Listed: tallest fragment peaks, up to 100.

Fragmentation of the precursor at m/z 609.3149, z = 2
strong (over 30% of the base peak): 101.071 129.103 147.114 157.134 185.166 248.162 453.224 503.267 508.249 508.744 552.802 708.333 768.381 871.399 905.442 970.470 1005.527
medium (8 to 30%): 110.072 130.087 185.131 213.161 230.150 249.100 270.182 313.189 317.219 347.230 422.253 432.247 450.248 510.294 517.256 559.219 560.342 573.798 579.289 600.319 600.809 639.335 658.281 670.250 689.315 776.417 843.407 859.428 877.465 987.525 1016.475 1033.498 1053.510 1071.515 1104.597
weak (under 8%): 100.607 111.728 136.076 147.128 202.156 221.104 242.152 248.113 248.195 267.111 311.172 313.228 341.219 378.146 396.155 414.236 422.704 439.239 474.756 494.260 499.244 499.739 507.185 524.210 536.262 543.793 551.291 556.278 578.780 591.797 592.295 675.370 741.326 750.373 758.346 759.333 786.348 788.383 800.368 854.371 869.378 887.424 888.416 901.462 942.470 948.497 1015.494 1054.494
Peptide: ALQHEEYVTK
Chance of being right: 99%
PTMs: none
Theoretical neutral mass: 1216.6088 Da
Precursor error: +5.3 ppm
Matched intensity: 61%
Organism: Acididesulfobacillus acetoxydans
Assigned peaks: y1 (147.114) | y2 (248.162) | y3 (347.230) | y4 (510.294) | y5 (639.335) | y6 (768.381) | y7 (905.442) | y7²⁺ (453.224) | y8 (1033.498) | y8²⁺ (517.256) | y9²⁺ (573.798) | b2 (185.131) | b3 (313.189) | b4 (450.248) | b5 (579.289) | b6 (708.333) | b7 (871.399) | b8 (970.470) | b9 (1071.515) | b9²⁺ (536.262) | y1-H2O (129.103) | y1-NH3 (130.087) | y2-H2O (230.150) | y6-H2O (750.373) | y7-H2O (887.424) | y7-NH3 (888.416) | y8-H2O (1015.494) | y8-NH3 (1016.475) | y8-H2O²⁺ (508.249) | y8-NH3²⁺ (508.744) | b7-NH3 (854.371) | b9-H2O (1053.510) | b9-NH3 (1054.494) | a2 (157.134) | a4 (422.253) | a7 (843.407) | a8 (942.470) | internal LQ (242.152) | internal HE-H2O (249.100) | internal HE (267.111) | internal HEE (396.155) | internal QHEE (524.210) | internal HEEY (559.219) | Imm-Q (101.071) | Imm-H (110.072) | Imm-Y (136.076)

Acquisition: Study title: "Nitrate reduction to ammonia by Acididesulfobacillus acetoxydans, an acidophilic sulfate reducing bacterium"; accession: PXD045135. Material from Acididesulfobacillus acetoxydans was analysed. Conditions of this sample: strain: DSM 29876; material: cells; medium: anoxic basal medium with glycerol and yeast extract; time: mid-exponential phase; treatment: nitrate as electron acceptor (20 mM nitrate). The protease here was trypsin. Setup: Orbitrap Exploris 480, HCD.